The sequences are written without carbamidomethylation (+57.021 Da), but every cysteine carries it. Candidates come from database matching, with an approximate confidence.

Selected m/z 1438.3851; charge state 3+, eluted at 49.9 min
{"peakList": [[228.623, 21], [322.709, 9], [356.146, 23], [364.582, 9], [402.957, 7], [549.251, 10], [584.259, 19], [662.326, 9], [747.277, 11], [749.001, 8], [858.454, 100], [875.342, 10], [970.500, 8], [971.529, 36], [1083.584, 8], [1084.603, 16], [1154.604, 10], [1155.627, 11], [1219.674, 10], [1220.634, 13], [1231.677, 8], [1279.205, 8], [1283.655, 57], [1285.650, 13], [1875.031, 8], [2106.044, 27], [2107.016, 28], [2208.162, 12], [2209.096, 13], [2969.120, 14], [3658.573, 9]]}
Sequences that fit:
1. M(+15.99)RPLDIVELAEPEEVEVLEPEEDFEQFLLPVINEMR 90%
Elemental formula: C192H302N44O64S2; Bonds covered: 11 of 35; From protein: MORF4 family-associated protein 1 (MRFAP1, Q9Y605); Protein positions: 1-36; Protein's organism: Homo sapiens; Precursor neutral mass: 4312.133 Da
What each peak is: 356.146 EPE internal | 549.251 y(4) | 662.326 y(5) | 747.277 PEEDFE internal | 858.454 y(7) | 970.500 b(8) | 971.529 y(8) | 1083.584 b(9) | 1084.603 y(9) | 1154.604 b(10) | 1231.677 y(10) | 1283.655 b(11) | 2106.044 y(17)

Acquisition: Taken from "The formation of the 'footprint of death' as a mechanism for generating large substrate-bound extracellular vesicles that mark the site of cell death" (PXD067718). The biological source of the sample is Homo sapiens. Sample conditions: strain: A431; treatment: BH3-mimetic cocktail (ABT-737 plus S63845); dose: 2.5 µM ABT-737, 0.5 µM S63845. Digested with trypsin. Instrument and fragmentation method: Orbitrap Eclipse, HCD.